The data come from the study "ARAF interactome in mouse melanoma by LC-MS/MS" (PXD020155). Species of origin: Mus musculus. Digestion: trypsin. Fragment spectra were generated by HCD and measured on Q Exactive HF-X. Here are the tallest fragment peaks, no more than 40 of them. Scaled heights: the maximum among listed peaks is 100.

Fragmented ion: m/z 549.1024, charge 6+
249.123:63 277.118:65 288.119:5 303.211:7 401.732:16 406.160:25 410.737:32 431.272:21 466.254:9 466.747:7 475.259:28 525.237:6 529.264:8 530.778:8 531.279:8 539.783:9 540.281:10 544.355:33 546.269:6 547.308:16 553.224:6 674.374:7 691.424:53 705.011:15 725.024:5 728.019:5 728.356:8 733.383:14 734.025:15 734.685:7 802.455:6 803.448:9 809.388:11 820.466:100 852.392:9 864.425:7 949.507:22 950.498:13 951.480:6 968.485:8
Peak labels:
547.308	y5
733.383	y6 +W
864.425	y7 +M
734.685	y20 3+
852.392	b7
809.388	b14 2+
705.011	b19 3+
734.025	b20 3+ +S
546.269	p-NH3 6+
Peptide: NHIRTDDVHAKDNTRPGANSPEMWSEAIK
Certainty: fairly confident, 90%
Also possible: none in contention
Modified residues: none | Calculated monoisotopic mass: 3288.5694 Da | Precursor mass error: +0.4 ppm | Intensity explained: 14% | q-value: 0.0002 | Protein's organism: Mus musculus | Measured neutral mass: 3288.571 Da | Stretches of unproven order: N1-D7, V8-H9, A10-T14, R15-N19, P21-E22, S25-K29
Looks chimeric with: FEEFLQRK, charge 2, m/z 548.79; its peaks: b2 277.118, y2 303.211, b3 406.160, y3 431.272, y4 544.355, b4 553.224, y5 691.424, y6 820.466, y7 949.507